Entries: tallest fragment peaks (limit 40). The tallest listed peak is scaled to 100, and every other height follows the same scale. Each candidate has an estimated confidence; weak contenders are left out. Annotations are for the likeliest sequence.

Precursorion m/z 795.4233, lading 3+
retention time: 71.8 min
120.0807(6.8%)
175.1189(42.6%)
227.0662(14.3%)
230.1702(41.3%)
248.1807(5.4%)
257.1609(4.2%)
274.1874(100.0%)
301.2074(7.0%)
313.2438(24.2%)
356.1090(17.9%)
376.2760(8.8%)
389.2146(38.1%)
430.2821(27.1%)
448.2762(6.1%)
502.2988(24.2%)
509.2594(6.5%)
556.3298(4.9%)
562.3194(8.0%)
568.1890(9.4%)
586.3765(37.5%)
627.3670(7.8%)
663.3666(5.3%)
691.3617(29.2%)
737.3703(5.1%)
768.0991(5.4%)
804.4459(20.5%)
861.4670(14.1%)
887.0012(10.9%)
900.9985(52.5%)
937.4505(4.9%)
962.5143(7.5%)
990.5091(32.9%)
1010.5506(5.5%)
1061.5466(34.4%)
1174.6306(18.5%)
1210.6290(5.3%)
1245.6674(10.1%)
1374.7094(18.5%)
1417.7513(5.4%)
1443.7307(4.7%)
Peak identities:
175.1189: y1
274.1874: y2
389.2146: y3
502.2988: y4
430.2821: y5 2+
1010.5506: y6
1210.6290: y8
301.2074: b1
448.2762: b2
562.3194: b3
691.3617: b4
804.4459: b5
861.4670: b6
990.5091: b7
1061.5466: b8
1174.6306: b9
1245.6674: b10
1374.7094: b11
257.1609: y2-NH3
663.3666: a4
962.5143: a7
509.2594: internal-C[Trioxidation]K[TMT6plex]
586.3765: internal-K[TMT6plex]LD
737.3703: internal-C[Trioxidation]K[TMT6plex]LD
120.0807: imm(F)
230.1702: whole tag
Putative peptide: [TMT6plex]-AFNELGEALAEC[Trioxidation]K[TMT6plex]LDVR (90%)
Modifications: a TMT 6/10/11-plex tag on the N-terminus, trioxidation on C12 and a TMT 6/10/11-plex tag on K13; Elemental formula: C97[13C]8H172N24[15N]2O34S; Error: +0.9 ppm; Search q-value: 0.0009; Protein match: Myosin-binding protein C, fast-type (Mybpc2, Q5XKE0); Location: 1117-1133; Species: Mus musculus; Order taken from the database: none

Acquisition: Sample organism: Mus musculus. Protease for the digest: trypsin. Source instrument: Orbitrap Fusion Lumos.